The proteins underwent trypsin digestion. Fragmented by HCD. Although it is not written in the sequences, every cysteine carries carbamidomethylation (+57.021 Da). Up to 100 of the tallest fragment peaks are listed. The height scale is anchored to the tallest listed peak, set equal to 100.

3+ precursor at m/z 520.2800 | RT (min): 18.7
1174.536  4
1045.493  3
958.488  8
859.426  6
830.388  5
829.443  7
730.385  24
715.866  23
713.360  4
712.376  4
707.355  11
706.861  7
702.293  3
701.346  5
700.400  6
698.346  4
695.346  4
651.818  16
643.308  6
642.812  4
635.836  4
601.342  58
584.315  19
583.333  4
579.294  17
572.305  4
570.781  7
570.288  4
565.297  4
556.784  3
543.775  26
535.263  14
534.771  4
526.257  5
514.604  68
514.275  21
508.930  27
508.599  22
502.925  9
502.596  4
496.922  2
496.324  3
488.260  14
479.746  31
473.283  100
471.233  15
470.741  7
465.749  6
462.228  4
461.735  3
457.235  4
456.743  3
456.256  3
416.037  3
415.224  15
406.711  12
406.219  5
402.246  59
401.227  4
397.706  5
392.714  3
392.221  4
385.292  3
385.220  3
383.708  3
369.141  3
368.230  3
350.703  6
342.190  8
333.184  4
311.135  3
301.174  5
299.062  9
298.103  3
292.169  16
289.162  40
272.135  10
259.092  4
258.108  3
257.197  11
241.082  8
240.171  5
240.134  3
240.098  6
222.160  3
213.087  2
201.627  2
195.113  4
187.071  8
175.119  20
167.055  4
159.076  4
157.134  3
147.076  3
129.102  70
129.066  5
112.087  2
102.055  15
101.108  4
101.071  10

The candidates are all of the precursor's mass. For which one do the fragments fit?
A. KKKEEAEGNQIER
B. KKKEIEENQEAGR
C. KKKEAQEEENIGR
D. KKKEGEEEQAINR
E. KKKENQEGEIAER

Selected: D, KKKEGEEEQAINR. A count of matched b and y ions gives 8 for A, 8 for B, 8 for C, 25 for D and 8 for E.

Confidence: very strong
Identified fragments:
101.07 imm Q
101.11 a_1
102.06 imm E
112.09 imm R-17
129.10 b_2^2
159.08 internal-EG-28
175.12 y_1
187.07 internal-EG
201.63 y_3^2
240.10 internal-EQ-18
240.17 b_2-17
241.08 internal-EE-18
257.20 b_2
258.11 internal-EQ
259.09 internal-EE
272.14 y_2-17
289.16 y_2
301.17 y_5^2
342.19 b_6-17^2
350.70 b_6^2
385.22 y_3-17
385.29 b_3
402.25 y_3
406.22 b_7-18^2
406.71 b_7-17^2
415.22 b_7^2
456.26 y_4-17
470.74 b_8-18^2
471.23 b_8-17^2
473.28 y_4
479.75 b_8^2
496.32 b_4-18
514.28 precursor-18^3
514.60 precursor-17^3
534.77 b_9-18^2
535.26 b_9-17^2
543.78 b_9^2
570.29 b_10-18^2
570.78 b_10-17^2
579.29 b_10^2
584.32 y_5-17
601.34 y_5
635.84 b_11^2
642.81 y_11-18^2
643.31 y_11-17^2
651.82 y_11^2
700.40 b_6
706.86 y_12-18^2
707.36 y_12-17^2
712.38 y_6-18
713.36 y_6-17
715.87 y_12^2
730.39 y_6
829.44 b_7
859.43 y_7
958.49 b_8
1045.49 y_9
1174.54 y_10